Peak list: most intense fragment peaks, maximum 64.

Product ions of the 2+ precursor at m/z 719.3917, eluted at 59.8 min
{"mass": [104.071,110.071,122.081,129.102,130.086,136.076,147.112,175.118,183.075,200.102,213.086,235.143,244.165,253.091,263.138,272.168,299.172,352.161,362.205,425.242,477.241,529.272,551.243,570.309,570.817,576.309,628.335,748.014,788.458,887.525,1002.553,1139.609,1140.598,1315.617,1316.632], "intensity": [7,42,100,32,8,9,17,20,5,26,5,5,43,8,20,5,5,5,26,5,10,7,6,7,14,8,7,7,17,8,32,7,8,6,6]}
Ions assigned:
175.118	y1 +R
477.241	y5
576.309	y6 +V
788.458	y8 +VL
887.525	y9 +V
1002.553	y10 +D
1139.609	y11 +H
570.309	y11++
200.102	b2 +AQ
299.172	b3 +V
183.075	b2-NH3
352.161	internal VHD
110.071	H immonium
Possible sequences:
  AQVHDVVLVGGSTR, probability 99%
PTMs: none
Share of listed intensity explained: 35%
Bonds covered: 8 of 13
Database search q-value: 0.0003
Observed mass: 1436.769 Da

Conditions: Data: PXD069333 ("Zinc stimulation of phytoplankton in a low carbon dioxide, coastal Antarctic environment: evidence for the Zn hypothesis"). Enzyme: trypsin. Data acquired on Orbitrap Fusion.